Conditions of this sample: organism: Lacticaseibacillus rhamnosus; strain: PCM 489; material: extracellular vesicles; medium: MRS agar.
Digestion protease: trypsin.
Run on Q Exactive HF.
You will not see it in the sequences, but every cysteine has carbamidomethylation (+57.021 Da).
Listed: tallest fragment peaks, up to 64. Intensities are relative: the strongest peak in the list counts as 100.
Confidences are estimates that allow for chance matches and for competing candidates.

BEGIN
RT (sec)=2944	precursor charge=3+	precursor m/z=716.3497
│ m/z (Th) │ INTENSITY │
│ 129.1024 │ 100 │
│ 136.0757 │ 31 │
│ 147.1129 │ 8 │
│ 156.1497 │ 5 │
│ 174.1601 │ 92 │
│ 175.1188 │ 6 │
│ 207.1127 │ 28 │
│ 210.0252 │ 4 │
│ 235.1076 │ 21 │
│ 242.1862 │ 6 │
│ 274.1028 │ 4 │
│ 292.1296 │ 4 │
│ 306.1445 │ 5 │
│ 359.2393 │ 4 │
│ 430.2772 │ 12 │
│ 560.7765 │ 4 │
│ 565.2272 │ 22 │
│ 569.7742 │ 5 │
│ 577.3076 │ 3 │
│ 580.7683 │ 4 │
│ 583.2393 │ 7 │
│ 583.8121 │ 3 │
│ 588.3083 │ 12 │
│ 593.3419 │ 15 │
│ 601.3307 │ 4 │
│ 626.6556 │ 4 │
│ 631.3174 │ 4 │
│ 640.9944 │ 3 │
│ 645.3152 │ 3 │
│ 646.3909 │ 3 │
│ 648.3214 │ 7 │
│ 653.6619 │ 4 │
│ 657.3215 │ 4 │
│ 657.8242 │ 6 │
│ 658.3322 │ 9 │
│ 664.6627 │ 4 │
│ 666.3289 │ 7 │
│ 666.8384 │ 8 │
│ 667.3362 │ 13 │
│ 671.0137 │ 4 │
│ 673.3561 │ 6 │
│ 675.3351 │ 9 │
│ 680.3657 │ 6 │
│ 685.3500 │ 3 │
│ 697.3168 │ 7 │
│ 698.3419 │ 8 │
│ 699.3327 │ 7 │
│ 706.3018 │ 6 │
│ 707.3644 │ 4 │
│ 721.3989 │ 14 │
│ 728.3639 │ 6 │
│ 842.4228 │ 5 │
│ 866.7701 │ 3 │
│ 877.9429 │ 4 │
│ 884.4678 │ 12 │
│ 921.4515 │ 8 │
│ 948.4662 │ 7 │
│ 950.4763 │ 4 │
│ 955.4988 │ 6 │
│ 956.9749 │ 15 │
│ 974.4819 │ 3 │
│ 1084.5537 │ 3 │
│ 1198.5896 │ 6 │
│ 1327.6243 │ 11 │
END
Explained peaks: 175.12 [y1+ +R] | 359.24 [y3+ +AL] | 430.28 [y4+ +A] | 593.34 [y5+ +Y] | 721.40 [y6+ +Q] | 884.47 [y7+ +Y] | 955.50 [y8+ +A] | 1084.55 [y9+ +E] | 1198.59 [y10+ +N] | 1327.62 [y11+ +E] | 728.36 [y12++ +K] | 842.42 [y14++ +DL] | 877.94 [y15++ +A] | 921.45 [y16++ +S] | 956.97 [y17++ +A] | 235.11 [b2+ +AY] | 306.14 [b3+ +A] | 948.47 [y17-NH3++] | 207.11 [a2+] | 274.10 [int. SAD] | 136.08 [immonium Y]
What it could be:
- AYASADLKENEAYQYAALR (confident)
Molecular formula: C95H143N25O32
Order not fixed by the main ion series: A1-Y2, D6-L7, A17-L18